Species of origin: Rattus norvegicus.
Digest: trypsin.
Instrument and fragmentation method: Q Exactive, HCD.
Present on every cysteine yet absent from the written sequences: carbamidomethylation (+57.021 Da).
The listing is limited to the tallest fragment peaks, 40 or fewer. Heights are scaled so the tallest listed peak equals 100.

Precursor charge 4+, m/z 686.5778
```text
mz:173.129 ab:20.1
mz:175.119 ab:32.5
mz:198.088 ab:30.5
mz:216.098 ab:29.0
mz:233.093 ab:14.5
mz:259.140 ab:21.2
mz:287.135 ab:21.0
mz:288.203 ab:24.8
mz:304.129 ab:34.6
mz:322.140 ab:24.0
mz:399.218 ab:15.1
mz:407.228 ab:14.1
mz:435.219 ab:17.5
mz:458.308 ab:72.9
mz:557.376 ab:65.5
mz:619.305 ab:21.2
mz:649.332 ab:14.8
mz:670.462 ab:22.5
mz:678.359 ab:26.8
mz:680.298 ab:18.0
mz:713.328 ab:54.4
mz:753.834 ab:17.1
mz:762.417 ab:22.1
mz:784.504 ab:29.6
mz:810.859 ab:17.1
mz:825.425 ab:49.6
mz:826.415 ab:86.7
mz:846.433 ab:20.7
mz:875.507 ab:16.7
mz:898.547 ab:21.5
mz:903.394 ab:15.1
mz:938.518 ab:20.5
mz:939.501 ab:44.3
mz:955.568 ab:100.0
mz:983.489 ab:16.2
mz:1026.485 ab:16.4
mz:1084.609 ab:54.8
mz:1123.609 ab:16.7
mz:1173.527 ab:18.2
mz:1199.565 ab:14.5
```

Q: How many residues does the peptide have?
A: Residue count: 23.

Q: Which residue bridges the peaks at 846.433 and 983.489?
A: Measured gap 137.056 versus residue mass 137.059: a match to histidine (H).

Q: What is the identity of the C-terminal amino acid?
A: Arginine [R].

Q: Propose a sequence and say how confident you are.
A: {"ALLHNEFLGQNFCSEHNIEEVSR": 0.99}

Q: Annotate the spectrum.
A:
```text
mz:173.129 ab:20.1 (unknown)
mz:175.119 ab:32.5 (y1)
mz:198.088 ab:30.5 (unknown)
mz:216.098 ab:29.0 (unknown)
mz:233.093 ab:14.5 (unknown)
mz:259.140 ab:21.2 (unknown)
mz:287.135 ab:21.0 (unknown)
mz:288.203 ab:24.8 (unknown)
mz:304.129 ab:34.6 (unknown)
mz:322.140 ab:24.0 (unknown)
mz:399.218 ab:15.1 (unknown)
mz:407.228 ab:14.1 (unknown)
mz:435.219 ab:17.5 (unknown)
mz:458.308 ab:72.9 (unknown)
mz:557.376 ab:65.5 (unknown)
mz:619.305 ab:21.2 (y5)
mz:649.332 ab:14.8 (unknown)
mz:670.462 ab:22.5 (unknown)
mz:678.359 ab:26.8 (b6)
mz:680.298 ab:18.0 (y11^2)
mz:713.328 ab:54.4 (unknown)
mz:753.834 ab:17.1 (y12^2)
mz:762.417 ab:22.1 (unknown)
mz:784.504 ab:29.6 (unknown)
mz:810.859 ab:17.1 (y13^2)
mz:825.425 ab:49.6 (b7)
mz:826.415 ab:86.7 (unknown)
mz:846.433 ab:20.7 (y7)
mz:875.507 ab:16.7 (unknown)
mz:898.547 ab:21.5 (unknown)
mz:903.394 ab:15.1 (y15^2)
mz:938.518 ab:20.5 (b8)
mz:939.501 ab:44.3 (unknown)
mz:955.568 ab:100.0 (unknown)
mz:983.489 ab:16.2 (y8)
mz:1026.485 ab:16.4 (unknown)
mz:1084.609 ab:54.8 (unknown)
mz:1123.609 ab:16.7 (unknown)
mz:1173.527 ab:18.2 (unknown)
mz:1199.565 ab:14.5 (y10)
```
Further peaks fit a co-eluting peptide: ASGAEGNNIVGLLR, charge 2, m/z 685.87; its peaks: b3 216.098, b4 287.135, y2 288.203, y4 458.308, y5 557.376, y6 670.462, y7 784.504, y8 898.547, y9 955.568, y10 1084.609